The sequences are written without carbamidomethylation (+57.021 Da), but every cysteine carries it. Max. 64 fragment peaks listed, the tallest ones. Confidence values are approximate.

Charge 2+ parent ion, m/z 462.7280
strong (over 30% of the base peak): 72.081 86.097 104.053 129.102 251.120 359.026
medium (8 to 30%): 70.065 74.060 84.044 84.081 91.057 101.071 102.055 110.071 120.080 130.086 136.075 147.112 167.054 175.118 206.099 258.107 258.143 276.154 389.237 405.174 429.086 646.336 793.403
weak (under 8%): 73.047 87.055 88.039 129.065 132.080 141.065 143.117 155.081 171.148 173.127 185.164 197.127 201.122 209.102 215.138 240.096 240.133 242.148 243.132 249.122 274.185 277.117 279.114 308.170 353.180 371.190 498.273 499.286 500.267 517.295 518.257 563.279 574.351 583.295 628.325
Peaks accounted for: 147.112 [y(1)], 276.154 [y(2)], 389.237 [y(3)], 517.295 [y(4)], 646.336 [y(5)], 793.403 [y(6)], 279.114 [b(2)], 129.102 [y(1)-H2O], 130.086 [y(1)-NH3], 258.143 [y(2)-H2O], 499.286 [y(4)-H2O], 500.267 [y(4)-NH3], 628.325 [y(5)-H2O], 251.120 [a(2)], 215.138 [IE-CO internal], 240.096 [EQ-H2O internal], 242.148 [QI internal], 243.132 [IE internal], 249.122 [FE-CO internal], 258.107 [EQ internal], 277.117 [FE internal], 353.180 [EQI-H2O internal], 371.190 [EQI internal], 405.174 [FEQ internal], 518.257 [FEQI internal], 84.044 [E-H2O immonium], 84.081 [K-NH3 immonium], 86.097 [L/I immonium], 101.071 [Q immonium], 102.055 [E immonium], 104.053 [M immonium], 120.080 [F immonium]
Candidate: MFEQIEK
Confidence: near certain
Modified residues: none | Chemical formula: C41H65N9O13S | Precursor error: -0.9 ppm | Protein's organism: Sparus aurata | Measured neutral mass: 923.441 Da

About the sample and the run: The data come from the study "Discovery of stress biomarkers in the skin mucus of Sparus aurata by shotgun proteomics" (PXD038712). The origin of the sample is Sparus aurata. Sample conditions: material: skin mucus; treatment: hypoxia. The enzyme used for digestion was trypsin. Acquisition was done on Q Exactive.